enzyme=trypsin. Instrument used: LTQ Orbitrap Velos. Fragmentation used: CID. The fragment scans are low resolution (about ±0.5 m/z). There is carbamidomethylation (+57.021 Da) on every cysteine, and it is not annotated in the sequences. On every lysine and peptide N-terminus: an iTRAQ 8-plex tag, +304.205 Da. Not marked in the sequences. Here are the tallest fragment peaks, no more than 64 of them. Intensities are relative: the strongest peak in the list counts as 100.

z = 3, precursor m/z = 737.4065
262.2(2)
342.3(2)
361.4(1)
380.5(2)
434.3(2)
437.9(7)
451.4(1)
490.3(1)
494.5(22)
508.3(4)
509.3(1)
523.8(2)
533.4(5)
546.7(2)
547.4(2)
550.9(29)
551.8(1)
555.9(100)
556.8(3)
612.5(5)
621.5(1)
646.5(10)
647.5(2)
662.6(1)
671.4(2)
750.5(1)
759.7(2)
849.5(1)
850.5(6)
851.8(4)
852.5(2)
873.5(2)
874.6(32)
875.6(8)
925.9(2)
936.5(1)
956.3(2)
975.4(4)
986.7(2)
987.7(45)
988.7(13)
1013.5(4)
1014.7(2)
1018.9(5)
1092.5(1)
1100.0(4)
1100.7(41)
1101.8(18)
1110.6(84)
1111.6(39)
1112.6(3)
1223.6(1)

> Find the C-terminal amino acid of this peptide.
Arginine, i.e. R.

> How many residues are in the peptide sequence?
A total of 16 residues.

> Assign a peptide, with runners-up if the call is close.
EVILDLIPYDNIM(+15.99)VSR
Est. probability: 99%

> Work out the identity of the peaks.
262.2 -> y2, 434.3 -> b1, 437.9 -> b5^2+, 494.5 -> b6^2+, 508.3 -> y4, 509.3 -> y4 isotope, 533.4 -> b2, 550.9 -> b7^2+, 555.9 -> y9^2+, 612.5 -> y10^2+, 646.5 -> b3, 647.5 -> b3 isotope, 850.5 -> y7, 874.6 -> b5, 875.6 -> b5 isotope, 975.4 -> b14^2+, 987.7 -> b6, 988.7 -> b6 isotope, 1013.5 -> y8, 1014.7 -> y8 isotope, 1100.7 -> b7, 1101.8 -> b7 isotope, 1110.6 -> y9, 1111.6 -> y9 isotope, 1223.6 -> y10

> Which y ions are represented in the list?
y2, y4, y7, y8, y9 and y10.

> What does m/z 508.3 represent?
m/z 508.3 is y4: the last 4 residues (MVSR), charge 1+.